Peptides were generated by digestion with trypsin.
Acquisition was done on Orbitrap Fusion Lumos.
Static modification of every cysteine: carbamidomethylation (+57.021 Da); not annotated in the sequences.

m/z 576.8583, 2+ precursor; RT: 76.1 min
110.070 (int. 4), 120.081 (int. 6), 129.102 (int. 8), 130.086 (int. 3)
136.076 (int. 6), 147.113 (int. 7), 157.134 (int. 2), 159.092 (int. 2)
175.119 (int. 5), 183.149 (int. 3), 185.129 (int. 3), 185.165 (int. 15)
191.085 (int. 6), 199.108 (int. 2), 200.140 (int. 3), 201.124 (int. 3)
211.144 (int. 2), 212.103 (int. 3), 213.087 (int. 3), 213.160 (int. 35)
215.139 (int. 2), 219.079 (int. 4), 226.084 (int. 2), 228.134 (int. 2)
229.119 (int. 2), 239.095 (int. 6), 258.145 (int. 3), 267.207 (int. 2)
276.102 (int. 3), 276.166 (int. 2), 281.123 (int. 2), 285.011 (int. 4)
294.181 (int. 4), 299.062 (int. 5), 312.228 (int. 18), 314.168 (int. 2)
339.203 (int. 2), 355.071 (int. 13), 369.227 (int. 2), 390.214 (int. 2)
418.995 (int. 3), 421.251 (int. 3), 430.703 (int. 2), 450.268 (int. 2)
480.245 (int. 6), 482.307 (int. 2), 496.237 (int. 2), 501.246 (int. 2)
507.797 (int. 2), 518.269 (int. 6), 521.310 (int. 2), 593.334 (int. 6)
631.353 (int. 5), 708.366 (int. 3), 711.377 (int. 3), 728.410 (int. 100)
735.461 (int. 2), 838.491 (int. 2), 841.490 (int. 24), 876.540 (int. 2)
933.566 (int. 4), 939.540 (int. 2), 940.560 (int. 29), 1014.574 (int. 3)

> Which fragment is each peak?
y1 +R 175.119
y4 +GTG 390.214
y5 +Q 518.269
y6 +I 631.353
y7 +P 728.410
y8 +L 841.490
y8^2+ 421.251
y9 +V 940.560
b2 +VL 213.160
b3 +V 312.228
y5-NH3 501.246
y7-NH3 711.377
a2 185.165
internal-LP-CO 183.149
internal-LP 211.144
internal-PIQ 339.203

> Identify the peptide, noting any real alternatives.
* VLVLPIQGTGR, 0.99

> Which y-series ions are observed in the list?
y1, y4, y5, y6, y7, y8 and y9.